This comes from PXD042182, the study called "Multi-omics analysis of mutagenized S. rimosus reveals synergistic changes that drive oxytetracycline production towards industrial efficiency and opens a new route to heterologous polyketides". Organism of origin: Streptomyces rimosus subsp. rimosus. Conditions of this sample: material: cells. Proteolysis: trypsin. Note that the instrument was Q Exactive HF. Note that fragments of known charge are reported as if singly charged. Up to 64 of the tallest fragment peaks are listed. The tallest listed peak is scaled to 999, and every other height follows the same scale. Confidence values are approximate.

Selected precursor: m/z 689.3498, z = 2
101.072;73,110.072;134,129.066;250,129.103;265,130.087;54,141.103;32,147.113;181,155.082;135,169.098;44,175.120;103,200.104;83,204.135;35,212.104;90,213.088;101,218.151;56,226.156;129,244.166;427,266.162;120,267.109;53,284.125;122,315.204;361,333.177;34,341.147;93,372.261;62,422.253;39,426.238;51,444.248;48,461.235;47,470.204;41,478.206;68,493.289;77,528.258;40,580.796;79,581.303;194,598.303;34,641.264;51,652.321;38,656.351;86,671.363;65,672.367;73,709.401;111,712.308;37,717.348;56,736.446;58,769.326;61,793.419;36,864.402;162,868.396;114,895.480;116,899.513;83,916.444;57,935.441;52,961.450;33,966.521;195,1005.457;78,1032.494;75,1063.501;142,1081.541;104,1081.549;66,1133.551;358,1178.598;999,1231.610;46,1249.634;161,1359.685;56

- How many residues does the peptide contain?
  13 amino acid residues.

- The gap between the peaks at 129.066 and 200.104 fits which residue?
  A difference of 71.038 is observed; it matches alanine (A), residue mass 71.037.

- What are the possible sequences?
  GAAPDAWKHEPAK [firm]

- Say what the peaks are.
  101.072 a2
110.072 Imm-H
129.066 b2
129.103 y1-H2O
130.087 y1-NH3
141.103 int AP-CO
147.113 y1
169.098 int AP
200.104 b3
213.088 int PD
218.151 y2
266.162 int KH
267.109 int HE
284.125 int APD
315.204 y3
426.238 y4-H2O
444.248 y4
470.204 int PDAW
580.796 y10-H2O 2+
581.303 y5
598.303 int PDAWK
652.321 y12-NH3 2+
709.401 y6
895.480 y7
916.444 b9-H2O
966.521 y8
1063.501 b10
1081.541 y9
1178.598 y10
1249.634 y11

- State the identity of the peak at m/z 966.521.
  It is y8 at m/z 966.521: the last 8 residues (AWKHEPAK), charge 1+.

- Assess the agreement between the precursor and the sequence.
  The computed m/z is 689.3491; the error is therefore +1.0 ppm.

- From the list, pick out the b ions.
  b2, b3 and b10.